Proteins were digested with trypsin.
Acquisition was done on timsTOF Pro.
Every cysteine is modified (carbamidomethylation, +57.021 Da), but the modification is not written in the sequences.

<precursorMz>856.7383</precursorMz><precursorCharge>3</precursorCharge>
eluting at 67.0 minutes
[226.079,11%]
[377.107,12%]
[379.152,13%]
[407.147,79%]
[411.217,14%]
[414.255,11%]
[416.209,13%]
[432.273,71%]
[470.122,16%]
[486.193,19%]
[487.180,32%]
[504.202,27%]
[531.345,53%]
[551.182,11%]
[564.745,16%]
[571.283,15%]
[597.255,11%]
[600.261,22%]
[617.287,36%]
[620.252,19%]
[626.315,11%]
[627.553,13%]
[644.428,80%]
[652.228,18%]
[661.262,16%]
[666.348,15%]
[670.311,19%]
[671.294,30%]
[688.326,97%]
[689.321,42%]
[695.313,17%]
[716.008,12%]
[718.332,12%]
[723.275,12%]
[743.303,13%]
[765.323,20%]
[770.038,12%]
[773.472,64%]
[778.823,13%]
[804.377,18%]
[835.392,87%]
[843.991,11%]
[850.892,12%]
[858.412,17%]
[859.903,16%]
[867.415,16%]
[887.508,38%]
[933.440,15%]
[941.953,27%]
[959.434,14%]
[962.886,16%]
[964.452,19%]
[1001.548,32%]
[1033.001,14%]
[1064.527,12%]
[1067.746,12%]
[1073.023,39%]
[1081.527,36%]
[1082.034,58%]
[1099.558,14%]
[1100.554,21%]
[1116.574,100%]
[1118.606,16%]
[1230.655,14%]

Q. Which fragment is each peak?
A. y4+ = 432.273, y5+ = 531.345, y6+ = 644.428, y7+ = 773.472, y8+ = 887.508, y9+ = 1001.548, y10+ = 1116.574, y15++ = 867.415, y18++ = 1033.001, y19++ = 1081.527, b3+ = 407.147, b4+ = 504.202, b5+ = 617.287, b6+ = 688.326, b7+ = 835.392, y10-NH3+ = 1099.558, y15-H2O++ = 858.412, y19-NH3++ = 1073.023, b2-H2O+ = 226.079, b4-H2O+ = 486.193, b4-NH3+ = 487.180, b5-NH3+ = 600.261, b6-H2O+ = 670.311, b6-NH3+ = 671.294, a3+ = 379.152, int. CDT = 377.107, int. FQCD = 551.182, y19++ iso1 = 1082.034

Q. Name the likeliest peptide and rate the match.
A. ENYPLAFQCDTLDNNEIVATIK
Estimated probability: 99%

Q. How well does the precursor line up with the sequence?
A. m/z calculated: 856.7477. Resulting error: -11.0 ppm.

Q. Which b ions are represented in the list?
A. b3, b4, b5, b6 and b7.

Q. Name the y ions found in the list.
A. y4, y5, y6, y7, y8, y9, y10, y15, y18 and y19.